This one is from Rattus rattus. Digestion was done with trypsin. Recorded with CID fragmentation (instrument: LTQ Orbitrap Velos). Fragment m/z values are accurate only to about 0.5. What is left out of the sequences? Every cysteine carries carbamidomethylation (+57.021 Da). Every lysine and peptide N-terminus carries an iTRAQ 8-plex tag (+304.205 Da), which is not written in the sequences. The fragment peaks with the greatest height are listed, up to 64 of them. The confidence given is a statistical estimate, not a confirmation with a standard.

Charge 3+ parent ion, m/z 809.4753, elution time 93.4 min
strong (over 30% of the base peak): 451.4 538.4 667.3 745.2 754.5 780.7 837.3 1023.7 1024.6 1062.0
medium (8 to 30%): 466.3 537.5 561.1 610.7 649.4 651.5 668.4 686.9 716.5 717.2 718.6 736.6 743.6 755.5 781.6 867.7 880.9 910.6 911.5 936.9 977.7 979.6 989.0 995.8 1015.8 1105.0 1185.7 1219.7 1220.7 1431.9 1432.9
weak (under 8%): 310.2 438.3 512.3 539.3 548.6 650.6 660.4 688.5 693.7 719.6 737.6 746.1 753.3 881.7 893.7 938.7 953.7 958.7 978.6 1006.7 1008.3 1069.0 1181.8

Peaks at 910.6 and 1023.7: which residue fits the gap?
The two peaks differ by 113.1; this matches leucine or isoleucine (L/I), residue mass 113.1.

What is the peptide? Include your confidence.
DEFTIIPVLVGALSESK
Posterior probability: 90%

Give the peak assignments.
451.4 y1; 538.4 y2; 539.3 y2 iso1; 561.1 b7^2+; 610.7 b8^2+; 649.4 y3-18; 667.3 b9^2+ or y3; 716.5 b10^2+; 745.2 b11^2+; 754.5 y4; 755.5 y4 iso1; 780.7 b12^2+; 837.3 b13^2+; 867.7 y5; 880.9 b14^2+; 910.6 b5; 911.5 b5 iso1; 938.7 y6; 977.7 y7-18; 979.6 b16-18^2+; 989.0 b16^2+; 1023.7 b6; 1024.6 b6 iso1; 1219.7 b8; 1220.7 b8 iso1; 1431.9 b10; 1432.9 b10 iso1

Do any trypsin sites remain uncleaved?
Count: 0.